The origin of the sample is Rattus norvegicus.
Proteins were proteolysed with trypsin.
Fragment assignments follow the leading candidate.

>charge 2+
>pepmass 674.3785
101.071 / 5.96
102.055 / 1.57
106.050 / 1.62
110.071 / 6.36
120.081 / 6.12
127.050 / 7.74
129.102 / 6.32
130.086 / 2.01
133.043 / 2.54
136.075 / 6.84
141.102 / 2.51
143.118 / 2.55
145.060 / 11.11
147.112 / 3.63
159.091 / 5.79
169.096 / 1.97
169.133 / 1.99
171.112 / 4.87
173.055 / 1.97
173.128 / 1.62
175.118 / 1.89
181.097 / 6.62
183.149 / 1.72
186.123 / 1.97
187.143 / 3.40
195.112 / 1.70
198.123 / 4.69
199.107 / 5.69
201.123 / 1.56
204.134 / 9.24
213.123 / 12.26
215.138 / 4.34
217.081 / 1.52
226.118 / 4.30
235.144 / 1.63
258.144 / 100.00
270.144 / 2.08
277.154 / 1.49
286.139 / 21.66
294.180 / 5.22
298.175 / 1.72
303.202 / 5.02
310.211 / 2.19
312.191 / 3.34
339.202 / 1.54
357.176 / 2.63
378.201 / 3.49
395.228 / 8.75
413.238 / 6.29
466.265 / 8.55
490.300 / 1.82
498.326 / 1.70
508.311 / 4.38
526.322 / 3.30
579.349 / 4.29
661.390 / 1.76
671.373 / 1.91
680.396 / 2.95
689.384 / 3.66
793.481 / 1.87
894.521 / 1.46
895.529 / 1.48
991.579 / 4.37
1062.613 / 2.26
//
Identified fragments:
y1-H2O	129.10
y1-NH3	130.09
imm(Y)	136.08
internal AP-CO	141.10
a1	145.06
y1	147.11
internal AP	169.10
internal PT-CO	171.11
b1	173.06
internal PT-H2O	181.10
y2-H2O	186.12
internal TL-CO	187.14
internal PT	199.11
y2	204.13
internal TL	215.14
a2	258.14
internal APT	270.14
internal LY	277.15
b2	286.14
internal PTL-H2O	294.18
y3	303.20
internal PTL	312.19
b3	357.18
internal TLY	378.20
internal PTLT	413.24
y4	466.27
internal PTLTL	526.32
y5	579.35
y6	680.40
internal PTLTLY	689.38
y7	793.48
y8	894.52
y8 iso1	895.53
y9	991.58
y10	1062.61
Candidate: [Carbamidomethyl]-DIAPTLTLYVGK, fair or D[Carbamidomethyl]IAPTLTLYVGK, speculative
Taxon: Rattus norvegicus